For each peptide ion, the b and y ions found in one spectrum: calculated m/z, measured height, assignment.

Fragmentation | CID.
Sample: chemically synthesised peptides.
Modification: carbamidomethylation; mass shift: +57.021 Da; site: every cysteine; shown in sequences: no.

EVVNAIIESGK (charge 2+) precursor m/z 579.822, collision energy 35
204.134	3	y2
229.118	8	b2
291.166	17	y3
328.187	4	b3
416.232	4	y8(2+)
420.209	47	y4
442.230	2	b4
513.267	8	b5
515.301	5	y10(2+)
533.293	100	y5
626.351	7	b6
646.377	61	y6
717.414	27	y7
739.435	6	b7
831.457	45	y8
868.477	5	b8
930.525	32	y9
955.509	2	b9

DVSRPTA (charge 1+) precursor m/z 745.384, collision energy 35
288.155	10	y3
302.135	2	b3
444.257	2	y4
458.236	35	b4
531.289	5	y5
630.357	100	y6
656.336	5	b6

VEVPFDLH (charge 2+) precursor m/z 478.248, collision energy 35
156.077	1	y1
229.118	64	b2
269.161	4	y2
314.658	3	y5(2+)
328.187	39	b3
364.192	15	y6(2+)
531.256	1	y4
628.309	100	y5
687.335	3	b6
727.377	46	y6
856.420	1	y7